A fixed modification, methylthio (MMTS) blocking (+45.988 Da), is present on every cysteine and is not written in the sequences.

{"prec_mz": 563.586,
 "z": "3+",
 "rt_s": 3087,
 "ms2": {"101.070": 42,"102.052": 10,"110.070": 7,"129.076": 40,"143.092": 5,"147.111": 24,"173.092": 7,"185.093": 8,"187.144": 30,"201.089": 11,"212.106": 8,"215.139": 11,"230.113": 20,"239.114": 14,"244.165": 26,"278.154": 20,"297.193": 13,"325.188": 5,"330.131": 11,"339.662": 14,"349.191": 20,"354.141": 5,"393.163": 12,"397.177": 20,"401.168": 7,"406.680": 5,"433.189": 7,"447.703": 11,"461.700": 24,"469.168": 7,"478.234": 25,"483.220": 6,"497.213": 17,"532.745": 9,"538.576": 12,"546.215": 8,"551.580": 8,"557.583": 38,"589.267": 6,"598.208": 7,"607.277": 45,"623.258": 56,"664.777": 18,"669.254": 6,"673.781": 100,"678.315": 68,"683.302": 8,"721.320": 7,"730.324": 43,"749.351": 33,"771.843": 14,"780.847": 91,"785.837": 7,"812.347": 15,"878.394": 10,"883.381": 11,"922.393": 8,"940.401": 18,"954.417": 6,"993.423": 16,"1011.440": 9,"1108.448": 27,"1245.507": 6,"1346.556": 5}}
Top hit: GATITHDDEAAEEAMK
P(correct): 99%
Other possibilities: none
Molecular formula: C68H109N19O29S | Explained intensity: 81% | Organism: Heligmosomoides polygyrus | Specificity: one end was not made by the enzyme | Residues the ladder does not order: G1-A2
Labelled peaks:
m/z 147.11: y1
m/z 278.15: y2
m/z 349.19: y3
m/z 478.23: y4
m/z 607.28: y5
m/z 678.32: y6
m/z 339.66: y6^2
m/z 749.35: y7
m/z 878.39: y8
m/z 993.42: y9
m/z 497.21: y9^2
m/z 1108.45: y10
m/z 1245.51: y11
m/z 623.26: y11^2
m/z 1346.56: y12
m/z 673.78: y12^2
m/z 730.32: y13^2
m/z 780.85: y14^2
m/z 230.11: b3
m/z 940.40: b9
m/z 1011.44: b10
m/z 589.27: y5-H2O
m/z 546.22: y10-NH3^2
m/z 664.78: y12-H2O^2
m/z 721.32: y13-H2O^2
m/z 771.84: y14-H2O^2
m/z 212.11: b3-H2O
m/z 325.19: b4-H2O
m/z 397.18: b8-H2O^2
m/z 922.39: b9-H2O
m/z 461.70: b9-H2O^2
m/z 101.07: a2
m/z 557.58: precursor-H2O^3
m/z 173.09: internal AT
m/z 187.14: internal TI-CO
m/z 201.09: internal EA
m/z 215.14: internal TI
m/z 239.11: internal TH
m/z 330.13: internal AEE
m/z 354.14: internal THD
m/z 401.17: internal EAAE
m/z 469.17: internal THDD
m/z 110.07: immonium H

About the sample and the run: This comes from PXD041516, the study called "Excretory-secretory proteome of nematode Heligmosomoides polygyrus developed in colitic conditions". This sample is of Heligmosomoides polygyrus bakeri origin. Sample conditions: material: excretory-secretory products; time: L4 stage (6 days post infection). Proteins were digested with trypsin. Acquisition instrument: LTQ Orbitrap Elite.